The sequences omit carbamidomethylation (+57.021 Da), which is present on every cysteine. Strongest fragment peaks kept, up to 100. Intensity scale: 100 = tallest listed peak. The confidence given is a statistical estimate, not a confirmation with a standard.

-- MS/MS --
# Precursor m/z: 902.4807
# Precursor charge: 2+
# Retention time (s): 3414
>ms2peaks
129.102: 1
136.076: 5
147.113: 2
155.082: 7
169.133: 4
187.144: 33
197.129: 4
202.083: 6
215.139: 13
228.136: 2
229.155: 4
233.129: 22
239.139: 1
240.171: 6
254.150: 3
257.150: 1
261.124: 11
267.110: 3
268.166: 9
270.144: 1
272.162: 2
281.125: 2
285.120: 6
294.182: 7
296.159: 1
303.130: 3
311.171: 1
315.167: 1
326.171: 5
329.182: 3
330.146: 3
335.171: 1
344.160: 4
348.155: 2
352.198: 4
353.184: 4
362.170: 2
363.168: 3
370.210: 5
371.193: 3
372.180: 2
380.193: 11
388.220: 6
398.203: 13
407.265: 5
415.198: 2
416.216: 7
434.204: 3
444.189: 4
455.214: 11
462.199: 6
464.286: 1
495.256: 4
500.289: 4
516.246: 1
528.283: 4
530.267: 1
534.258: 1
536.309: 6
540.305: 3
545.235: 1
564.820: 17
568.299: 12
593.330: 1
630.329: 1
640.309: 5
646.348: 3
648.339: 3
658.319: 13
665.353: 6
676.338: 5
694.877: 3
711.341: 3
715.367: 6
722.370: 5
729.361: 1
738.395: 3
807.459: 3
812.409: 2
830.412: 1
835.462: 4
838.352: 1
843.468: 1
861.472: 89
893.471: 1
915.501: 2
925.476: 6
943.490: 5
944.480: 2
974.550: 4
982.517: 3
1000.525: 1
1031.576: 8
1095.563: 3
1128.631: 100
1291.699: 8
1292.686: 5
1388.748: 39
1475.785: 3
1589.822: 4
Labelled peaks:
* 147.11 = y1+ +K
* 294.18 = y2+ +F
* 407.27 = y3+ +L
* 536.31 = y4+ +E
* 665.35 = y5+ +E
* 861.47 = y7+ +PV
* 974.55 = y8+ +I
* 1031.58 = y9+ +G
* 1128.63 = y10+ +P
* 564.82 = y10++
* 1291.70 = y11+ +Y
* 646.35 = y11++
* 1388.75 = y12+ +P
* 694.88 = y12++
* 1475.79 = y13+ +S
* 738.40 = y13++
* 1589.82 = y15+ +GG
* 215.14 = b2+ +TL
* 272.16 = b3+ +G
* 329.18 = b4+ +G
* 416.22 = b5+ +S
* 676.34 = b7+ +PY
* 830.41 = b9+ +PG
* 943.49 = b10+ +I
* 129.10 = y1-H2O+
* 843.47 = y7-H2O+
* 197.13 = b2-H2O+
* 254.15 = b3-H2O+
* 311.17 = b4-H2O+
* 398.20 = b5-H2O+
* 495.26 = b6-H2O+
* 658.32 = b7-H2O+
* 925.48 = b10-H2O+
* 187.14 = a2+
* 388.22 = a5+
* 648.34 = a7+
* 915.50 = a10+
* 893.47 = p-H2O++
* 155.08 = internal PG
* 202.08 = internal GGS
* 228.14 = internal LGG
* 233.13 = internal PY-CO
* 261.12 = internal PY
* 268.17 = internal PGI
* 315.17 = internal LGGS
* 326.17 = internal PVE
* 330.15 = internal SPY-H2O
* 348.16 = internal SPY
* 415.20 = internal PYPG
* 455.21 = internal PVEE
* 464.29 = internal PGIPV
* 528.28 = internal PYPGI
* 568.30 = internal PVEEL
* 593.33 = internal PGIPVE
* 715.37 = internal PVEELF
* 136.08 = imm(Y)
Best match: TLGGSPYPGIPVEELFK (99%)
Mods: none
Explained intensity: 80%

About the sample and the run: The sample comes from Homo sapiens. The peptide ions were fragmented by HCD.